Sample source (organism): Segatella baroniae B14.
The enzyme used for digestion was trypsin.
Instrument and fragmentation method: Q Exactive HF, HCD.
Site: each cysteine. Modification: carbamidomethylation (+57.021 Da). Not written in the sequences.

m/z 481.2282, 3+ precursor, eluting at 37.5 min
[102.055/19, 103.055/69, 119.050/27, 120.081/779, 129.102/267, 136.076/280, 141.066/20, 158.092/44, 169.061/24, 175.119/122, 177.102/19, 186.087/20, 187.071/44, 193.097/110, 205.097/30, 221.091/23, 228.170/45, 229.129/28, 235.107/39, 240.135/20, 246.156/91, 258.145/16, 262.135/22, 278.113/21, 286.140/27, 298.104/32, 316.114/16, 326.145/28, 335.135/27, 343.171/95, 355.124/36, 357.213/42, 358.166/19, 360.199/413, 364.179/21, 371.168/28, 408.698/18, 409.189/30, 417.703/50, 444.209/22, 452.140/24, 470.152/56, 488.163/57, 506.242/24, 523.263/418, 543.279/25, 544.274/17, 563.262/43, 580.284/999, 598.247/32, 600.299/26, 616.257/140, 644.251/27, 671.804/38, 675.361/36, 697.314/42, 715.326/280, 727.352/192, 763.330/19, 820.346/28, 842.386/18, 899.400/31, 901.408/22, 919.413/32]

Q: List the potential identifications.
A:
1. VKEGEGDFGYNAR [confident, 99%]

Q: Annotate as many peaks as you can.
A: [(102.06, "imm. E"), (120.08, "imm. F"), (136.08, "imm. Y"), (158.09, "y1-NH3"), (169.06, "int(EG-H2O)"), (175.12, "y1"), (177.10, "int(FG-CO)"), (186.09, "int(NA)"), (187.07, "int(EG)"), (193.10, "int(GY-CO)"), (205.10, "int(FG)"), (221.09, "int(GY)"), (228.17, "b2"), (229.13, "y2-NH3"), (240.14, "int(KE-H2O)"), (246.16, "y2"), (258.15, "int(KE)"), (262.14, "y4^2"), (278.11, "int(YN)"), (298.10, "int(EGE-H2O)"), (316.11, "int(EGE)"), (335.14, "int(GYN)"), (343.17, "y3-NH3"), (357.21, "b3"), (358.17, "b7^2"), (360.20, "y3"), (364.18, "y6^2"), (444.21, "int(KEGE)"), (523.26, "y4"), (543.28, "b5"), (563.26, "y5-NH3"), (580.28, "y5"), (600.30, "b6"), (671.80, "y12^2"), (697.31, "b7-H2O"), (715.33, "b7"), (727.35, "y6"), (842.39, "y7"), (899.40, "y8"), (901.41, "b9-H2O"), (919.41, "b9")]

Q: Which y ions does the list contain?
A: y1, y2, y3, y4, y5, y6, y7, y8 and y12.